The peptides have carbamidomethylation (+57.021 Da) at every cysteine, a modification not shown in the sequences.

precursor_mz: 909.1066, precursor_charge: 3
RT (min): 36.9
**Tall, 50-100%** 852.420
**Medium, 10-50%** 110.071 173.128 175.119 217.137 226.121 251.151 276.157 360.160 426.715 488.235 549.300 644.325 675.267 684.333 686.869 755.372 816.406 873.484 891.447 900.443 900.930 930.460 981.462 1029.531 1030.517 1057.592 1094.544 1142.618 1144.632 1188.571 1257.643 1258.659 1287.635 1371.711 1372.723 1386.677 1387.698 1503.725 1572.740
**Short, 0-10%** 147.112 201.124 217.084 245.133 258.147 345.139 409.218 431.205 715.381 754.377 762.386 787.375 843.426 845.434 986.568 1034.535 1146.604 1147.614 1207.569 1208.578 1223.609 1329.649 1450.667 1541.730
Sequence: LGAGGPDDRYSVVSEQLEPAATSSYR
How sure: fairly high
Competing matches: none in contention
Formula: C116H181N33O43 | Intensity explained: 28% | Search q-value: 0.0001
Assignments: 175.119 y1 | 345.139 internal SEQ | 426.715 y8(2+) | 644.325 b13(2+) | 684.333 y6 | 755.372 y7 | 852.420 y8 | 981.462 y9 | 1094.544 y10 | 1188.571 b12 | 1287.635 b13 | 1503.725 b15

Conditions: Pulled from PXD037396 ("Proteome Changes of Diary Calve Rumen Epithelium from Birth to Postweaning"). Sample organism: Bos taurus. Sample details: strain: Holstein; material: rumen epithelium. The digest was prepared with trypsin. Precursors were fragmented using HCD; instrument: Q Exactive HF.